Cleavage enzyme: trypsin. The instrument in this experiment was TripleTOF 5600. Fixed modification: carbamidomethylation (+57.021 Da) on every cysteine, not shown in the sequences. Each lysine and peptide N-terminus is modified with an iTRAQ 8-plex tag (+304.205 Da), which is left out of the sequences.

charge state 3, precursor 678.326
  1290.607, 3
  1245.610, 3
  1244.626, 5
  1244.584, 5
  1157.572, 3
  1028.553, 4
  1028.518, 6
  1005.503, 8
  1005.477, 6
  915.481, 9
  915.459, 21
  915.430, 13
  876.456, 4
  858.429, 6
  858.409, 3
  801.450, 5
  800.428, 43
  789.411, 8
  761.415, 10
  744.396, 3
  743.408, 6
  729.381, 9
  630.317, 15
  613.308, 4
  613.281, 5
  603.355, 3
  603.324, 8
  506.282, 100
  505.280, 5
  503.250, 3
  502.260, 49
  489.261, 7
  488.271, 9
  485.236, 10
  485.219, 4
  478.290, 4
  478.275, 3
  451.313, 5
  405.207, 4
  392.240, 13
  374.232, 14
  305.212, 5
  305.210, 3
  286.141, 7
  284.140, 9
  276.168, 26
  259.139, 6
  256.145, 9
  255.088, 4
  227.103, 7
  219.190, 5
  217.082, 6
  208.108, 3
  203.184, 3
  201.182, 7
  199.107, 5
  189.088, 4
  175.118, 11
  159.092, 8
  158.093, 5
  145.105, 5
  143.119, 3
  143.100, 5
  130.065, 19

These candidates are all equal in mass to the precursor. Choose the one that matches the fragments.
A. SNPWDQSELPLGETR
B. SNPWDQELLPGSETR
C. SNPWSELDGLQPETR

Choice C (SNPWSELDGLQPETR). A count of matched b and y ions gives 8 for A, 8 for B and 18 for C.

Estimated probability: 99%
Fragment assignments: y(1)-NH3 at 158.093 | immonium W at 159.092 | y(1) at 175.118 | SE-CO internal at 189.088 | PE-CO internal at 199.107 | SE internal at 217.082 | PE internal at 227.103 | PW-CO internal at 256.145 | y(2)-NH3 at 259.139 | y(2) at 276.168 | PW internal at 284.140 | LDG internal at 286.141 | whole tag at 305.212 | b(1) at 392.240 | y(3) at 405.207 | a(2) at 478.290 | NPWS internal at 485.219 | y(4)-NH3 at 485.236 | b(2)-H2O at 488.271 | b(2)-NH3 at 489.261 | y(4) at 502.260 | b(2) at 506.282 | b(3) at 603.355 | y(5)-NH3 at 613.281 | y(5) at 630.317 | y(6) at 743.408 | a(4) at 761.415 | b(4) at 789.411 | y(7) at 800.428 | b(5)-H2O at 858.429 | b(5) at 876.456 | y(8) at 915.459 | b(6) at 1005.503 | y(9) at 1028.553 | y(10) at 1157.572 | y(11) at 1244.626 | y(11) M+1 at 1245.610 | b(9) at 1290.607